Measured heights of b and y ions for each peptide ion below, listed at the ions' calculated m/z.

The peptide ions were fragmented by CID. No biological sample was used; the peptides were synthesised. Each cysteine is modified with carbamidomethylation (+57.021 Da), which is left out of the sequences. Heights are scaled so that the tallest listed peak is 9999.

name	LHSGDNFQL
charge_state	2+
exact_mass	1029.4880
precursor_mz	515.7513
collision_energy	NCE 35
# peak_mz;height;annotation
198.1055;26;b4^2
251.1503;213;b2
255.6190;16;b5^2
260.1605;579;y2
312.6404;16;b6^2
338.1823;81;b3
386.1747;1935;b7^2
407.2289;269;y3
450.2039;9999;b8^2
459.2092;101;y8^2
510.2307;112;b5
521.2719;16;y4
624.2736;788;b6
636.2988;6;y5
693.3203;21;y6
771.3420;2049;b7
780.3522;178;y7
899.4006;1986;b8
917.4112;55;y8

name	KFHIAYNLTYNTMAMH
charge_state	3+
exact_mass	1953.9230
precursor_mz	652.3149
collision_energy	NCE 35
# peak_mz;height;annotation
207.1184;100;b3^2
245.1011;97;y4^2
276.1707;428;b2
287.1172;570;y2
299.1790;198;b5^2
358.1544;1455;y3
380.7107;534;b6^2
413.2296;759;b3
434.1780;1200;y7^2
437.7321;2478;b7^2
484.7019;1642;y8^2
489.1948;2505;y4
494.2742;9999;b8^2
526.3137;1634;b4
541.2439;735;y9^2
544.7980;8857;b9^2
590.2425;4069;y5
597.3508;1662;b5
598.2654;1817;y10^2
626.3297;9013;b10^2
679.7970;306;y11^2
683.3511;3718;b11^2
704.2855;7582;y6
715.3156;583;y12^2
733.8750;3244;b12^2
760.4141;1615;b6
771.8576;416;y13^2
799.3952;2274;b13^2
834.9138;942;b14^2
840.3871;709;y14^2
867.3488;8329;y7
874.4570;1367;b7
900.4340;5048;b15^2
913.9213;1427;y15^2
968.3964;5375;y8
987.5411;2267;b8
1081.4805;784;y9
1088.5887;1510;b9
1195.5234;140;y10
1251.6521;228;b10
1358.5868;17;y11
1365.6949;35;b11
1429.6239;34;y12

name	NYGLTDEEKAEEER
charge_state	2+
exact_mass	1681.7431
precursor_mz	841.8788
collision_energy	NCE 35
# peak_mz;height;annotation
278.1135;1095;b2
304.1616;2074;y2
335.1350;2556;b3
433.2041;1503;y3
448.2191;453;b4
510.2356;133;y8^2
549.2667;262;b5
561.2591;33;b10^2
562.2467;1903;y4
567.7491;222;y9^2
618.2729;979;y10^2
625.7804;33;b11^2
633.2839;4433;y5
664.2937;534;b6
674.8150;1439;y11^2
690.3017;27;b12^2
703.3257;9999;y12^2
754.8230;57;b13^2
761.3788;3518;y6
784.8574;4343;y13^2
793.3363;381;b7
890.4214;2734;y7
922.3788;697;b8
1019.4640;3994;y8
1050.4739;501;b9
1121.5110;766;b10
1134.4910;4038;y9
1235.5386;7836;y10
1250.5536;1025;b11
1348.6227;956;y11
1379.5962;1683;b12
1405.6442;2597;y12
1508.6387;634;b13
1568.7075;19;y13

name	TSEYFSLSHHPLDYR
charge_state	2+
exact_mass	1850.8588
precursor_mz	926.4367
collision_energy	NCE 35
# peak_mz;height;annotation
318.1296;95;b3
338.1823;9003;y2
453.2092;356;y3
469.2356;64;y7^2
481.1929;237;b4
512.7516;50;y8^2
566.2933;388;y4
569.2936;179;y9^2
595.2673;30;b10^2
612.8096;244;y10^2
628.2613;352;b5
663.3461;9398;y5
686.3439;456;y11^2
700.3357;67;b12^2
715.2933;73;b6
757.8492;175;b13^2
767.8755;1551;y12^2
800.4050;5346;y6
828.3774;254;b7
832.3968;597;y13^2
839.3808;143;b14^2
875.9128;217;y14^2
915.4094;241;b8
937.4639;2138;y7
1024.4958;4357;y8
1052.4684;1688;b9
1137.5800;1339;y9
1189.5272;6718;b10
1224.6119;2160;y10
1286.5801;88;b11
1371.6804;861;y11
1399.6641;517;b12
1514.6910;9999;b13
1534.7438;165;y12
1663.7864;44;y13
1677.7544;327;b14

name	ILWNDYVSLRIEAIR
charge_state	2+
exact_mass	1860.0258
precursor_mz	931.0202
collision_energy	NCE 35
# peak_mz;height;annotation
288.2030;40;y2
359.2401;964;y3
413.2547;55;b3
435.7796;74;y7^2
488.2827;241;y4
527.2977;114;b4
528.8298;152;y9^2
601.3668;878;y5
610.3615;9999;y10^2
642.3246;203;b5
667.8750;671;y11^2
687.3824;92;b11^2
724.8964;351;y12^2
757.4679;202;y6
787.4223;349;b13^2
805.3879;187;b6
817.9361;453;y13^2
843.9643;217;b14^2
870.5519;194;y7
874.4781;470;y14^2
904.4564;489;b7
957.5840;204;y8
991.4883;18;b8
1056.6523;151;y9
1104.5724;54;b9
1219.7157;360;y10
1260.6736;380;b10
1334.7427;64;y11
1373.7576;149;b11
1448.7856;59;y12
1502.8002;1433;b12
1573.8373;286;b13
1634.8649;15;y13
1686.9214;1102;b14
1747.9490;5;y14

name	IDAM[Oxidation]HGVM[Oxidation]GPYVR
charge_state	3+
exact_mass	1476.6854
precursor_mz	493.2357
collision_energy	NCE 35
# peak_mz;height;annotation
175.1190;93;y1
219.1290;26;y3^2
229.1183;1088;b2
267.6554;254;y4^2
274.1874;78;y2
292.6285;31;b5^2
296.1661;132;y5^2
300.1554;105;b3
321.1392;26;b6^2
369.6838;948;y6^2
370.6734;557;b7^2
419.2180;142;y7^2
437.2507;221;y3
444.1911;964;b8^2
447.7287;186;y8^2
472.7019;1234;b9^2
516.2582;706;y9^2
521.2283;36;b10^2
534.3035;675;y4
584.2497;304;b5
589.7759;596;y10^2
591.3250;1896;y5
602.7599;58;b11^2
625.2944;9999;y11^2
641.2712;118;b6
682.8079;9696;y12^2
738.3604;876;y6
740.3396;513;b7
837.4287;36;y7
887.3750;56;b8
894.4502;106;y8
944.3964;73;b9
1031.5092;45;y9
1204.5126;1;b11

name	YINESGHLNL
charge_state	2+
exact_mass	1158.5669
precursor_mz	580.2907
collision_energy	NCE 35
# peak_mz;height;annotation
246.1448;347;y2
277.1547;2539;b2
277.1583;2539;y5^2
359.2289;199;y3
385.1956;77;y7^2
391.1976;829;b3
401.1799;40;b7^2
442.2170;584;y8^2
457.7220;128;b8^2
496.2878;269;y4
498.7591;384;y9^2
514.7434;3530;b9^2
520.2402;1037;b4
553.3093;1390;y5
607.2722;412;b5
640.3413;2522;y6
664.2937;64;b6
769.3839;1283;y7
801.3526;446;b7
883.4268;9999;y8
914.4366;944;b8
996.5109;226;y9
1028.4796;577;b9

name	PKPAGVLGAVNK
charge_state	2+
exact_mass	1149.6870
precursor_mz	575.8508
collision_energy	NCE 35
# peak_mz;height;annotation
226.1550;2115;b2
261.1557;123;y2
301.1870;56;y6^2
323.2078;66;b3
332.2130;27;b7^2
350.7213;30;y7^2
360.2242;75;y3
379.2320;26;y8^2
394.2449;85;b4
396.2423;18;b9^2
431.2613;115;y4
451.2664;104;b5
463.2769;1742;y10^2
488.2827;371;y5
502.7980;119;b11^2
527.3244;527;y11^2
550.3348;328;b6
601.3668;350;y6
663.4188;282;b7
700.4352;127;y7
720.4403;65;b8
757.4567;406;y8
791.4774;306;b9
828.4938;184;y9
890.5458;375;b10
925.5466;9999;y10
1004.5887;218;b11
1053.6415;55;y11

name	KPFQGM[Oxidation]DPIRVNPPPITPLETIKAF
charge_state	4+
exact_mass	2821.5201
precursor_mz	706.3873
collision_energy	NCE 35
# peak_mz;height;annotation
226.1550;145;b2
237.1234;292;y2
251.1446;86;b4^2
290.1787;21;y5^2
353.1731;151;b6^2
365.2183;384;y3
373.2234;98;b3
396.2061;192;b10^3
411.2420;336;y7^2
429.2289;313;b11^3
459.7684;4013;y8^2
467.2432;385;b12^3
478.3024;593;y4
499.5941;284;b13^3
501.2820;693;b4
510.2922;1349;y9^2
558.3035;397;b5
564.2960;980;b15^3
566.8342;447;y10^2
579.3501;1256;y5
593.8055;582;b10^2
598.3488;590;y16^3
601.9907;716;b16^3
615.3607;1433;y11^2
635.6732;3530;b17^3
636.0435;3530;y17^3
643.3397;3691;b11^2
663.8870;996;y12^2
668.3945;1542;y18^3
700.3612;571;b12^2
712.4134;238;y13^2
748.8876;1357;b13^2
755.7486;496;y20^3
769.4349;642;y14^2
774.7557;320;y21^3
782.4156;1288;b21^3
797.4139;2900;b14^2
817.4419;437;y22^3
818.9691;316;y15^2
820.1103;1043;b22^3
820.3658;1043;b7
821.4767;548;y7
862.8086;1339;b23^3
866.4647;913;y23^3
886.4876;5449;b24^3
898.8156;1284;y24^3
902.4824;3938;b16^2
917.4186;487;b8
918.5295;1885;y8
953.0062;9999;b17^2
953.5616;9999;y17^2
1001.5326;250;b18^2
1019.5771;565;y9
1030.5027;232;b9
1058.0746;386;b19^2
1059.6016;77;y19^2
1122.5959;70;b20^2
1132.6613;148;y10
1161.6300;115;y21^2
1186.6038;151;b10
1225.6592;1420;y22^2
1229.6617;223;b22^2
1229.7140;223;y11
1285.6721;56;b11
1347.7198;10;y24^2
1399.7151;23;b12
1423.8196;25;y13
1636.9309;21;y15